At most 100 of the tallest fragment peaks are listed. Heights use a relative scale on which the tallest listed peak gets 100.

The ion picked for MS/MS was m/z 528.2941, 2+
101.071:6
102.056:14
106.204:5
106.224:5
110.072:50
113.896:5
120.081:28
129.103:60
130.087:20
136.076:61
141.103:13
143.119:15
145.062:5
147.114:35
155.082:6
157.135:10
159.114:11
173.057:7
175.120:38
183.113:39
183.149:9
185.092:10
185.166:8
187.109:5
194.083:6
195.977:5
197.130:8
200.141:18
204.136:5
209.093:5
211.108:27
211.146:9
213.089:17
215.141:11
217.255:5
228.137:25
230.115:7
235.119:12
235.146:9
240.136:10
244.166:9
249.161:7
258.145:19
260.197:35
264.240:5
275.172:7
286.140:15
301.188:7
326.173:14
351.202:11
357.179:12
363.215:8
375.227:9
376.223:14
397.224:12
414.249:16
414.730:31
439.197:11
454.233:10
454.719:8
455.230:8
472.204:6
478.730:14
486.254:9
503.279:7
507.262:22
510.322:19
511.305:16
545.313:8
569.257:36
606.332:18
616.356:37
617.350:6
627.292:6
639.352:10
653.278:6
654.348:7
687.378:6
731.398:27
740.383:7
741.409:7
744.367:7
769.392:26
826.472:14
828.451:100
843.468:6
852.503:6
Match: LNPDLQDLK
Conf.: 0.99
Modifications: none; Chemical formula: C46H78N12O16; Monoisotopic mass: 1054.5659 Da; Mass error: +7.4 ppm; Explained intensity: 36%; Bond coverage: 6 of 8; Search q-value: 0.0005; Source protein: Genetic interactor of prohibitins 3, mitochondrial (GEP3, Q08622); Protein positions: 53-61; Measured neutral mass: 1054.574 Da; Residues the ladder does not order: L1-N2, D4-L5
Peaks accounted for: immonium Q at 101.071; y1-H2O at 129.103; y1-NH3 at 130.087; y1 at 147.114; a2 at 200.141; b2-NH3 at 211.108; b2 at 228.137; y2 at 260.197; internal PDL at 326.173; internal DLQ at 357.179; y3 at 375.227; y7 2+ at 414.730; internal PDLQ at 454.233; internal DLQD at 472.204; y4-NH3 at 486.254; y4 at 503.279; internal PDLQD at 569.257; y6 at 731.398; y7 at 828.451
Probable co-eluting peptide: DGLYVMTQK [z=2] - b2 at 173.057; y2 at 275.172; b3 at 286.140; y3 at 376.223; y4 at 507.262; y5 at 606.332; y6 at 769.392

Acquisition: The sample is from Saccharomyces cerevisiae. The sample: material: mitochondria; genotype: fmp40 deletion; method: Orbitrap Exploris 480, DDA positive mode. Enzymatic digestion was performed using trypsin. Fragment ions were generated by HCD.